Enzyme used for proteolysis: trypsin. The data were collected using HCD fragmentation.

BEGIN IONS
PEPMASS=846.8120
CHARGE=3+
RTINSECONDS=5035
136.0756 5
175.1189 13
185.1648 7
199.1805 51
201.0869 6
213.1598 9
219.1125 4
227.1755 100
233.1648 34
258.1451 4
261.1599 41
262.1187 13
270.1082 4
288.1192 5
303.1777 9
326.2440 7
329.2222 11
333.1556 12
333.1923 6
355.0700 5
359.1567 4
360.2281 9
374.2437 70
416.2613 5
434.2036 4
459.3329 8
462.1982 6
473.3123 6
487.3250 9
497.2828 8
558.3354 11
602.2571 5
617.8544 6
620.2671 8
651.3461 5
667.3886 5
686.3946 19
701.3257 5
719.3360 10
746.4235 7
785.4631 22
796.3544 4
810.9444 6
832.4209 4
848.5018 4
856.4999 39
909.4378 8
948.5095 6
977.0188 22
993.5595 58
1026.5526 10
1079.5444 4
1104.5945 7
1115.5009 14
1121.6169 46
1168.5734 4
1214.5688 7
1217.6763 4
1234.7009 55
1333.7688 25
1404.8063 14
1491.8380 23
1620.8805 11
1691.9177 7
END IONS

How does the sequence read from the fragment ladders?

The neutral mass is 2537.414 Da for the 3+ precursor at m/z 846.8120.

y ladder from the C-terminus, baseline water + proton = 19.018:
y1 175.1189: +156.1011 = R
y? 303.1777: +128.0588 = a gap that fits Q, or A + G (order open)
y? 416.2613: +113.0836 = L/I
y? 558.3354: +142.0741 = a gap consistent with A + A
y? 686.3946: +128.0592 = Q
y? 785.4631: +99.0685 = V
y? 856.4999: +71.0368 = A
y? 993.5595: +137.0596 = H
y? 1121.6169: +128.0574 = Q
y? 1234.7009: +113.0840 = L/I
y? 1333.7688: +99.0679 = V
y? 1404.8063: +71.0375 = A
y? 1491.8380: +87.0317 = S
y? 1620.8805: +129.0425 = E
y? 1691.9177: +71.0372 = A
Last y ion to MH+: 846.50 = a gap that this step does not resolve

With a proton (1.007) as the starting point, the b ladder from the N-terminus reads:
b2 227.1755: +226.1682 = a gap consistent with L/I + L/I
b3 374.2437: +147.0682 = F
b4 487.3250: +113.0813 = L/I

The complement of y 1691.9177 lies 360.19 from b 487.3250: a gap that this step does not resolve

Putting the steps together: <226.1682>FL<360.19>AESAVLQHAVQ<142.0741>L<128.0588>R. This is not a full sequence. L stands for leucine or isoleucine, which have the same mass.

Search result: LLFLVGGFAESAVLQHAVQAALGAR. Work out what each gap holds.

- LL: calculated 226.168, observed 226.1682
- VGGF: calculated 360.180, observed 360.19
- AA: calculated 142.074, observed 142.0741
- GA: calculated 128.059, observed 128.0588
The peptide's calculated mass is 2537.412 Da.

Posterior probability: 99%
Annotated peaks:
b2: 227.1755
b3: 374.2437
y10: 993.5595
y12: 1234.7009
a2: 199.1805
y11: 1121.6169
int LF: 261.1599
y9: 856.4999
int LF-CO: 233.1648
y13: 1333.7688
y15: 1491.8380
y20^2: 977.0188
y8: 785.4631
y7: 686.3946
y14: 1404.8063
int GGF: 262.1187
y1: 175.1189
int GGFA: 333.1556
y6: 558.3354
y16: 1620.8805
b4: 487.3250
y3: 303.1777
int FLV: 360.2281
int LV: 213.1598
y10^2: 497.2828
a4: 459.3329
int LV-CO: 185.1648
y15^2: 746.4235
y17: 1691.9177
y11-NH3: 1104.5945
int AE: 201.0869
y19^2: 948.5095
y12^2: 617.8544
y16^2: 810.9444
int LFLV: 473.3123
y4: 416.2613
int AES: 288.1192
y13^2: 667.3886
int SAV: 258.1451
y12-NH3: 1217.6763
int FA: 219.1125
int AES-H2O: 270.1082
int AESA: 359.1567